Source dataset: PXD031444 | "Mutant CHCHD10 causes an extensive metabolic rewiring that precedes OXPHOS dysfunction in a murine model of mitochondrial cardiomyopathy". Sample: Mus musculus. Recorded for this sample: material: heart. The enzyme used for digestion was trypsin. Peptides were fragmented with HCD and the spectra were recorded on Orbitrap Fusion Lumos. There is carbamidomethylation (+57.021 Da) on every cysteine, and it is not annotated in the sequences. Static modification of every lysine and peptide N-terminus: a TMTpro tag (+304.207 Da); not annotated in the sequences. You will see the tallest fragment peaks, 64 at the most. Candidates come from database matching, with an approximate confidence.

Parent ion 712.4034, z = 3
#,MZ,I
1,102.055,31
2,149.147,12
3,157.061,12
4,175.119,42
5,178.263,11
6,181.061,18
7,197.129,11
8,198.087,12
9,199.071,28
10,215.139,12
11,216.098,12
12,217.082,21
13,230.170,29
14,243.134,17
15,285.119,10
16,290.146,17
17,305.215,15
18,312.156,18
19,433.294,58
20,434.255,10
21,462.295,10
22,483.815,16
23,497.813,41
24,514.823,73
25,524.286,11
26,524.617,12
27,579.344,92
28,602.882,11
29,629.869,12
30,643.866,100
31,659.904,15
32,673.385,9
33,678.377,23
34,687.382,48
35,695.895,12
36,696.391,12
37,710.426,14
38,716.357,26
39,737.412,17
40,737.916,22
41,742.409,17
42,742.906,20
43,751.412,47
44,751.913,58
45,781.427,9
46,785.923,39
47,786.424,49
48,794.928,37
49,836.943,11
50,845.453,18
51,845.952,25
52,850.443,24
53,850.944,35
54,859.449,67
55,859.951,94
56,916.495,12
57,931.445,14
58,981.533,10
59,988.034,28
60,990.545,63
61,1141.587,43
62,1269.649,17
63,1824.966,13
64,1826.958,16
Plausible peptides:
  EKGAPLNTPVTEDR (90%)
PTMs: only the fixed ones
Formula: C80[13C]14H157N21[15N]4O30
Calculated monoisotopic mass: 2134.1879 Da
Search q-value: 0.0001
Organism: Mus musculus
Precursor neutral mass: 2134.188 Da
Stretches of unproven order: P5-L6, P9-E12
Peak labels:
  102.055 imm. E
  175.119 y1
  290.146 y2
  305.215 whole tag
  434.255 b1
  462.295 b3(2+)
  497.813 b4(2+)
  602.882 b6(2+)
  659.904 b7(2+)
  710.426 b8(2+)
  716.357 y6
  931.445 y8
  1141.587 y10
  1269.649 y12